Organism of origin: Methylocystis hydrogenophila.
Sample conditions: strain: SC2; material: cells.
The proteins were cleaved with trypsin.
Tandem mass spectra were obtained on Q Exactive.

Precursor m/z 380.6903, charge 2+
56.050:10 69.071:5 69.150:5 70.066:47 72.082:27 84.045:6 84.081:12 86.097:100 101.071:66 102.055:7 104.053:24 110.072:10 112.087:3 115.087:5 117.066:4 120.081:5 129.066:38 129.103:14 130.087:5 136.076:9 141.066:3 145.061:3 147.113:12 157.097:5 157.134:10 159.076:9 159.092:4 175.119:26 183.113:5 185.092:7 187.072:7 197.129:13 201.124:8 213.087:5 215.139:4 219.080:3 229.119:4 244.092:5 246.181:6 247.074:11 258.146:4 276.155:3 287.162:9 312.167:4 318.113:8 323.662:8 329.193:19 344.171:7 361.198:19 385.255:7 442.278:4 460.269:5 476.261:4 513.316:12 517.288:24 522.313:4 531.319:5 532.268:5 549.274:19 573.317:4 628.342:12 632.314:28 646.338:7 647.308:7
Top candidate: GADGVWR - almost certain
Modified residues: none | Molecular formula: C33H49N11O10 | Calculated monoisotopic mass: 759.3664 Da | Precursor mass error: -0.4 ppm | Bonds covered: 5 of 6 | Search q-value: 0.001 | Observed mass: 759.366 Da
Marked peaks: immonium V = 72.08, a2+ = 101.07, immonium R-NH3 = 112.09, b2+ = 129.07, immonium W = 159.09, y1+ = 175.12, b3+ = 244.09, y2-NH3+ = 344.17, y2+ = 361.20, y3+ = 460.27, y4+ = 517.29, y5+ = 632.31
Likely also present: MDAIPGR (2+), giving b2+ = 247.07, b3+ = 318.11, y3+ = 329.19, y4+ = 442.28, y5+ = 513.32, y6+ = 628.34